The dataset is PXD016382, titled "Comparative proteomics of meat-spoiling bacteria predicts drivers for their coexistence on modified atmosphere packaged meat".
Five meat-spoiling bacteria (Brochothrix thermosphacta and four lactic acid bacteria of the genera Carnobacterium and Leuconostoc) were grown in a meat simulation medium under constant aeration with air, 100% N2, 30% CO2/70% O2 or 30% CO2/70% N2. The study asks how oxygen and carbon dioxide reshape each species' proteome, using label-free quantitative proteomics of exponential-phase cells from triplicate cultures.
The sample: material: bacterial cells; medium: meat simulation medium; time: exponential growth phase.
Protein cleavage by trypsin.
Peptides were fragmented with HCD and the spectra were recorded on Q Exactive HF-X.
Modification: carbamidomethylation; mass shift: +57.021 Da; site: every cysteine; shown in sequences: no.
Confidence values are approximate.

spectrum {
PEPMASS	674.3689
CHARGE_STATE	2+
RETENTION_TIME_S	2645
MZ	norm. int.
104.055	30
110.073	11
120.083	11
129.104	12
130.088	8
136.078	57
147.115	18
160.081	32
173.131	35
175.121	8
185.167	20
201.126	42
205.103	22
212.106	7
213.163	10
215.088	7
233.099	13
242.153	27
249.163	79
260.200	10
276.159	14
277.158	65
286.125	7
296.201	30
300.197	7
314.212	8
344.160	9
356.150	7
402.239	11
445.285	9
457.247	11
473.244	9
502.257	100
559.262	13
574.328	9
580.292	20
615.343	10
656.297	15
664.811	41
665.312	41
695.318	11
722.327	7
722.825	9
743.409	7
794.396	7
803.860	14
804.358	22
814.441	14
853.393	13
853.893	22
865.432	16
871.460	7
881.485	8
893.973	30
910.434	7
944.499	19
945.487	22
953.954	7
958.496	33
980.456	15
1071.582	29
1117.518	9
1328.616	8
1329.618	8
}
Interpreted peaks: y1 = 147.115, y2 = 276.159, y4 = 502.257, y5 = 615.343, y6 = 743.409, y7 = 871.460, y8 = 958.496, y9 = 1071.582, b2 = 277.158, y1-H2O = 129.104, y1-NH3 = 130.088, a2 = 249.163, int. LLS-H2O = 296.201, int. LLS = 314.212, int. SQQ = 344.160, int. PEE = 356.150, int. LSQQ = 457.247, imm. Y = 136.078
Match: YLLSQQIPEEK (confident)
Modifications: none; Calculated mass: 1346.7082 Da; Error: +11.2 ppm; Matched intensity: 41%; Bond coverage: 8 of 10; Order not shown by the fragments: Y1-L2, P8-E9